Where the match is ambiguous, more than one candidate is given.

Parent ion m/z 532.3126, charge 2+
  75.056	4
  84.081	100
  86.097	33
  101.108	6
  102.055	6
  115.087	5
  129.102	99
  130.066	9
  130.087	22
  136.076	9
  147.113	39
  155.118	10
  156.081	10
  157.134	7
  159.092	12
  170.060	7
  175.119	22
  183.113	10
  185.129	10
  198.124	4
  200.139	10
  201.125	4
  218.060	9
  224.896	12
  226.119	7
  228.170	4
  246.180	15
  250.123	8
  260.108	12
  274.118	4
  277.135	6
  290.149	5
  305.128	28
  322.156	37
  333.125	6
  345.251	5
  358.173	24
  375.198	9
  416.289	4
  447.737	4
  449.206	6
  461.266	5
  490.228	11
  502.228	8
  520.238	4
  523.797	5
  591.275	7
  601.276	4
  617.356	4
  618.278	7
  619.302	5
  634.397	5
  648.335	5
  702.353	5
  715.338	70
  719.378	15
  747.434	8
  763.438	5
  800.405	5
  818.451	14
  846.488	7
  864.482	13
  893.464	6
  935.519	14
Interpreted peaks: y1 +K = 147.113, y2 +V = 246.180, y3 +V = 345.251, y4 +A = 416.289, y6 +FA = 634.397, y7 +E = 763.438, y8 +T = 864.482, y9 +A = 935.519, b2 +KA = 200.139, b6 = 648.335, b7 +A = 719.378, b8 +V = 818.451, y1-18 = 129.102, y1-17 = 130.087, y2-18 = 228.170, y6-17 = 617.356, y8-18 = 846.488, b2-17 = 183.113, b7-17 = 702.353, a1 = 101.108, p-17^2 = 523.797, internal FAA = 290.149, internal ATEF = 449.206, immonium K-17 = 84.081, immonium E = 102.055
Best candidate: KATEFAAVVK (confidence 99%)
Mods: none
Elemental formula: C49H82N12O14
Matched intensity: 48%
Cleavages seen: 8 of 9
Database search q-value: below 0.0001
Neutral mass: 1062.611 Da

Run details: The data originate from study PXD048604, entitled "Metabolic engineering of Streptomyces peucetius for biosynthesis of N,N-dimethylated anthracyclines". The material is from Streptomyces peucetius subsp. caesius. Enzyme used for proteolysis: trypsin. Setup: Q Exactive HF, HCD.